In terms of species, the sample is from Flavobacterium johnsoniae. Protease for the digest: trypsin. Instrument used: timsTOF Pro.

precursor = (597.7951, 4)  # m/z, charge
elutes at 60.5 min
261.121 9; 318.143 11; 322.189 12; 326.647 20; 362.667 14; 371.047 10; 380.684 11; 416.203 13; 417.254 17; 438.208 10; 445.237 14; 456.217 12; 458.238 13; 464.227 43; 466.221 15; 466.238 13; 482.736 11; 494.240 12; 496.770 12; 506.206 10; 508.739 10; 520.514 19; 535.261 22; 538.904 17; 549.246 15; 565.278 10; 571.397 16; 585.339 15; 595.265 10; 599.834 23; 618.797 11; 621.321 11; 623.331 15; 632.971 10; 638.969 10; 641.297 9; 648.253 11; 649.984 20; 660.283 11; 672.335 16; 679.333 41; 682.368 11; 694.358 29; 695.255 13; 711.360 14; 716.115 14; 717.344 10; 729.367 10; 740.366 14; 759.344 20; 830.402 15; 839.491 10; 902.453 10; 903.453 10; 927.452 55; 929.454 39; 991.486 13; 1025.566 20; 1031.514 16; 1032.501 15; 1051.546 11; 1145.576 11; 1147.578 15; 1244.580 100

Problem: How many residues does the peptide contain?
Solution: It contains 21 residues.

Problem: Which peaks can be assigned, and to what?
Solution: 535.261 = y4; 672.335 = y5 +H; 759.344 = y6 +S; 830.402 = y7 +A; 927.452 = y8 +P; 464.227 = y8++; 1244.580 = y11 +PGY; 679.333 = y12++ +L; 638.969 = y16+++; 902.453 = b8; 1031.514 = b9 +E; 621.321 = b11++ +LP; 318.143 = int. PGY; 903.453 = b8 isotope

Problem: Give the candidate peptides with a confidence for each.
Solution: LGVGFHQYELPGYPASHSC[+57.0215]LR
Estimated confidence: 0.99

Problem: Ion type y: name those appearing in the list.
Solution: y4, y5, y6, y7, y8, y11, y12 and y16.